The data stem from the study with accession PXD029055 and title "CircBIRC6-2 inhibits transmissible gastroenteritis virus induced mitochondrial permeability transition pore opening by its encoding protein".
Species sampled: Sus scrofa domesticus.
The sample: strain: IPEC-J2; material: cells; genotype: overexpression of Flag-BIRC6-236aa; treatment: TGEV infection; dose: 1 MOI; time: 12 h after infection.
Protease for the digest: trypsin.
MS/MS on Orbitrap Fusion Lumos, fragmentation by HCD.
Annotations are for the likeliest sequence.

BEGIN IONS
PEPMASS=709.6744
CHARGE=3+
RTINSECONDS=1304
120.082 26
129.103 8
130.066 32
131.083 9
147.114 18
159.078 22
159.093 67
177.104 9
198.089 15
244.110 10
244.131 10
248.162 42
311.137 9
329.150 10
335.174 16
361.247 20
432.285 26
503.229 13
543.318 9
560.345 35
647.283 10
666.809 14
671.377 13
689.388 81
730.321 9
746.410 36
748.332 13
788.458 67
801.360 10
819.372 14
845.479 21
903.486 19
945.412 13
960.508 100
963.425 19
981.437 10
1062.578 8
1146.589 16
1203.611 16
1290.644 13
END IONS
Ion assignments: y1 +K 147.11, y2 +T 248.16, y3 +L 361.25, y4 +A 432.29, y5 +Q 560.35, y6 +E 689.39, y7 +V 788.46, y8 +D[+57.0215] 960.51, y9 +W 1146.59, y10 +G 1203.61, y11 +S 1290.64, b2 +GT 159.08, b12 981.44, y1-H2O 129.10, y5-NH3 543.32, y6-H2O 671.38, b3-H2O 198.09, b6-H2O 503.23, b8-H2O 647.28, b9-H2O 748.33, b10-H2O 819.37, b12-H2O 963.43, a2 131.08, GW internal 244.11, EQA-H2O internal 311.14, EQA internal 329.15, F immonium 120.08, W immonium 159.09
Putative peptide: GTGFGTGSTASGWD[+57.0215]VEQALTK [likely, 70%]
Neutral mass: 2126.001 Da